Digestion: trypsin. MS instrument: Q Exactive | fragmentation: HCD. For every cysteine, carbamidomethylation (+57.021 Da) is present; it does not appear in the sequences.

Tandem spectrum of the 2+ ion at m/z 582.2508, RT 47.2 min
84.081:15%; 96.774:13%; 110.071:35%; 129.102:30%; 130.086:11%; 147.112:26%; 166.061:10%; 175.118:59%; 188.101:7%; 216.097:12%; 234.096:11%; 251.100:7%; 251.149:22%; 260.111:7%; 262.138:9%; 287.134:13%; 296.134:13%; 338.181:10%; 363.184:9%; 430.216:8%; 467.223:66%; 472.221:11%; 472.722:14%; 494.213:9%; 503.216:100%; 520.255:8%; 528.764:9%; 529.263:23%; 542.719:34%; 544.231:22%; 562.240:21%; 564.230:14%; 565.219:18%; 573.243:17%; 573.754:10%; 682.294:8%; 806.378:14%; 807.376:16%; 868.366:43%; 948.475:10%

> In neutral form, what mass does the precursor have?
1162.487 Da, i.e. (m/z − 1.00728) × 2.

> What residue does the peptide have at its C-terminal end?
The residue is lysine (K).

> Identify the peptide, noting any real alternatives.
GTHGETSMTDK (confidence 99%)

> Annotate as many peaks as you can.
- 147.112: y1 +K
- 262.138: y2 +D
- 363.184: y3 +T
- 868.366: y8
- 503.216: y9++ +H
- 296.134: b3 +GTH
- 129.102: y1-H2O
- 130.086: y1-NH3
- 564.230: y5-NH3
- 494.213: y9-H2O++
- 573.243: precursor-H2O++
- 84.081: imm(K-NH3)
- 110.071: imm(H)